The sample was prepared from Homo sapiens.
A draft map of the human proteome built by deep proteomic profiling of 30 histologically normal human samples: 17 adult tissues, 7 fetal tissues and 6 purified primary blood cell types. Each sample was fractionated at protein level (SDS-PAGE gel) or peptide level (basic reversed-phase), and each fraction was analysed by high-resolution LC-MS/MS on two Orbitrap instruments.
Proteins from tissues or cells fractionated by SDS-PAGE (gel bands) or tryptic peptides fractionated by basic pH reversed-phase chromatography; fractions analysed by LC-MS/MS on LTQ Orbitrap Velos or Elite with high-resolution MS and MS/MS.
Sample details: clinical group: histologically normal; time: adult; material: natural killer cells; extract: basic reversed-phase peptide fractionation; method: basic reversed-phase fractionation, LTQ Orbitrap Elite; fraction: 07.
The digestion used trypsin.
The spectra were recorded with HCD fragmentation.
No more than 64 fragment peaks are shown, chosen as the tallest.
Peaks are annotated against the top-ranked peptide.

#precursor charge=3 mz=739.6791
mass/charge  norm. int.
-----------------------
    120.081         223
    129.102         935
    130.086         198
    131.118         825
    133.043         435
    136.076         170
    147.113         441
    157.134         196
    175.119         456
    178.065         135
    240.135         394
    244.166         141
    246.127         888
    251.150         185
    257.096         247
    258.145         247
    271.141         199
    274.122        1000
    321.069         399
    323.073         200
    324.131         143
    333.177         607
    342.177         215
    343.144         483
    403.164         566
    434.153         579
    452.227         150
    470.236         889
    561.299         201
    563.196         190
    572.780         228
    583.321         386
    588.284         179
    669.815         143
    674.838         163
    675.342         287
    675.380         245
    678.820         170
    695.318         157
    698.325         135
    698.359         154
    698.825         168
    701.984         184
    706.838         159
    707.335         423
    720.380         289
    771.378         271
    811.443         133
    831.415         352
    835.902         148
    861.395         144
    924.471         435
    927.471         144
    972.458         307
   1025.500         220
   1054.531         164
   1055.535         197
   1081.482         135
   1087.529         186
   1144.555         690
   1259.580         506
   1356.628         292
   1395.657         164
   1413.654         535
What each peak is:
m/z 147.113: y1
m/z 333.177: y3
m/z 470.236: y4
m/z 583.321: y5
m/z 720.380: y6
m/z 924.471: y8
m/z 1087.529: y9
m/z 1144.555: y10
m/z 572.780: y10 2+
m/z 1259.580: y11
m/z 1356.628: y12
m/z 678.820: y12 2+
m/z 1413.654: y13
m/z 707.335: y13 2+
m/z 771.378: y14 2+
m/z 835.902: y15 2+
m/z 972.458: y17 2+
m/z 701.984: y18 3+
m/z 274.122: b2
m/z 434.153: b3
m/z 861.395: b7
m/z 129.102: y1-H2O
m/z 130.086: y1-NH3
m/z 258.145: y2-H2O
m/z 452.227: y4-H2O
m/z 669.815: y12-H2O 2+
m/z 1395.657: y13-H2O
m/z 698.325: y13-H2O 2+
m/z 698.825: y13-NH3 2+
m/z 246.127: a2
m/z 251.150: int(HL)
m/z 321.069: int(C(cam)C(cam))
m/z 324.131: int(HGE)
m/z 403.164: int(C(cam)LE)
m/z 563.196: int(C(cam)C(cam)LE)
m/z 120.081: imm(F)
m/z 133.043: imm(C(cam))
m/z 136.076: imm(Y)
Peptide matches:
- LC(cam)C(cam)LEKGPN(deam)GYGFHLHGEK (confidence 99%)
Modified residues: carbamidomethylation on C2, carbamidomethylation on C3 and deamidation on N9
Chemical formula: C97H145N27O29S2
Precursor error: +0.5 ppm
Matched intensity: 69%
Cleavages seen: 16 of 18
Protein: Na(+)/H(+) exchange regulatory cofactor NHE-RF1 (NHERF1, O14745)
Location: 14-32
Measured neutral mass: 2216.015 Da